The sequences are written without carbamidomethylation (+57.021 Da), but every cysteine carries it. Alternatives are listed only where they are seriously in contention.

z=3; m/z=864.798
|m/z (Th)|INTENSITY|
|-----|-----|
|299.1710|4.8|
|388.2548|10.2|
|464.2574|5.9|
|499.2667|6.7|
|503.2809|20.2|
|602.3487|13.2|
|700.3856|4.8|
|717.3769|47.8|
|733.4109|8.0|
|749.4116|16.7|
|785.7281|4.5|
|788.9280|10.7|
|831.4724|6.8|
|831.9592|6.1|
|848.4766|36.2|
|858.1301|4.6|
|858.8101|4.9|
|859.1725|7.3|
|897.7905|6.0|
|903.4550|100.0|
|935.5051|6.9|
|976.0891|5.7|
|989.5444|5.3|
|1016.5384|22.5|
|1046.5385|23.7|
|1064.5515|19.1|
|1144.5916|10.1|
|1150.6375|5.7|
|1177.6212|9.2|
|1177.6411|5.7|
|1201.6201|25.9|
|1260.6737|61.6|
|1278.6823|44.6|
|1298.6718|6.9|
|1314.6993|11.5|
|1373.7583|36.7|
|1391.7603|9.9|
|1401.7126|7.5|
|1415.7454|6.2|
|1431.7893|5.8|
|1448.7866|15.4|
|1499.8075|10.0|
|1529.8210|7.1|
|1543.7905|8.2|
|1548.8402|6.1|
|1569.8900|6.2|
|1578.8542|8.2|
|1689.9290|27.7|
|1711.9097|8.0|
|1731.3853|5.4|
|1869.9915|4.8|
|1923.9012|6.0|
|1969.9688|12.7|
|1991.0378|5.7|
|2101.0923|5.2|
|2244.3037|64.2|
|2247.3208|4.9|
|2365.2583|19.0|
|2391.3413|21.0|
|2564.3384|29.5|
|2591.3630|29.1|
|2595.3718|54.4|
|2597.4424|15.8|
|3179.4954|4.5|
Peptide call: LHVNWVVSELTLGQIWDVDLQK
ID confidence: high
Also possible: nothing close
Elemental formula: C120H186N30O34 | Bonds covered: 15 of 21 | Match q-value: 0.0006 | Protein: Cytoplasmic dynein 1 heavy chain 1 (Dync1h1, Q9JHU4) | Protein's organism: Mus musculus
Peak annotations: 299.1710: internal LGQ, 388.2548: y3, 464.2574: b4, 499.2667: internal VNWV, 503.2809: y4, 602.3487: y5, 717.3769: y6, 749.4116: b6, 788.9280: b14++, 848.4766: b7, 903.4550: y7, 935.5051: b8, 1016.5384: y8, 1046.5385: b9-H2O, 1064.5515: b9, 1144.5916: y9, 1177.6411: b10, 1201.6201: y10, 1260.6737: b11-H2O, 1278.6823: b11, 1314.6993: y11, 1373.7583: b12-H2O, 1391.7603: b12, 1415.7454: y12, 1448.7866: b13, 1689.9290: b15, 1991.0378: b17

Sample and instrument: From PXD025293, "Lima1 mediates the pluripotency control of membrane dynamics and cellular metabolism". Material from Mus musculus was analysed. The study examines the role of Lima1 in mouse embryos and pluripotent stem cells, including its control by the naive pluripotency circuit and its function in membrane blebbing and mitochondrial energetics. This proteomics dataset identifies potential Lima1 interactors by proximity-dependent biotinylation followed by enrichment of biotinylated peptides. Sample conditions: treatment: proximity-dependent biotinylation of Lima1 interactors; extract: anti-biotin antibody enrichment of biotinylated peptides. Enzyme used for proteolysis: trypsin. Acquisition was done on timsTOF Pro. Fragment peaks have been charge-reduced to 1+ wherever their charge could be determined.